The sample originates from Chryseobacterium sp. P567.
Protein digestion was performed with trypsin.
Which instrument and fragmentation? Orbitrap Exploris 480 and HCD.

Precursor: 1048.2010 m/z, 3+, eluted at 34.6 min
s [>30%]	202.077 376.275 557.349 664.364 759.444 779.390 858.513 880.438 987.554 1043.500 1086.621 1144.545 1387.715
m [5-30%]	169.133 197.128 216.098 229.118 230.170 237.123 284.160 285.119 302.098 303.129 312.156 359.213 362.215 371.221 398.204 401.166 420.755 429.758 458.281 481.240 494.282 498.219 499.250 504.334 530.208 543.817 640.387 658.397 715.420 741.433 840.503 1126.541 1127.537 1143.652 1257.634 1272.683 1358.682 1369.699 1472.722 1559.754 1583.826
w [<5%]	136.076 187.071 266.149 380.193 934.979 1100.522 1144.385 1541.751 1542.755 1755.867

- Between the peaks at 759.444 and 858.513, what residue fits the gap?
  The residue mass of valine (V) is 99.068, which matches the gap of 99.069.

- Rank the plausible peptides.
  (tmt)-EVVTTVEVGEDPVSNTITYTDC(cam)QK(tmt)
How sure: 99%

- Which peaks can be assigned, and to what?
  136.076 imm Y; 169.133 PV-28 internal; 187.071 GE internal; 197.128 PV internal; 216.098 NT internal; 229.118 VE internal; 230.170 whole tag; 266.149 PVS-18 internal; 284.160 PVS internal; 285.119 SNT-18 internal; 302.098 GED internal; 303.129 SNT internal; 312.156 DPV internal; 359.213 b1; 376.275 y1; 398.204 PVSN internal; 401.166 VGED internal; 458.281 b2; 499.250 PVSNT internal; 504.334 y2; 557.349 b3; 640.387 b4-18; 658.397 b4; 664.364 y3; 741.433 b5-18; 759.444 b5; 779.390 y4; 840.503 b6-18; 858.513 b6; 880.438 y5; 987.554 b7; 1043.500 y6; 1086.621 b8; 1126.541 y7-18; 1127.537 y7-18 13C; 1143.652 b9; 1144.545 y7; 1257.634 y8; 1272.683 b10; 1358.682 y9; 1369.699 b11-18; 1387.715 b11; 1472.722 y10; 1541.751 y11-18; 1542.755 y11-18 13C; 1559.754 y11; 1583.826 b13; 1755.867 y13

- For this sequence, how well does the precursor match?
  Theoretical m/z = 1048.2004, thus error = +0.6 ppm.

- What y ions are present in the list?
  y1, y2, y3, y4, y5, y6, y7, y8, y9, y10, y11 and y13.

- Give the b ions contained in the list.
  b1, b2, b3, b4, b5, b6, b7, b8, b9, b10, b11 and b13.

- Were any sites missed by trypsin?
  It has none.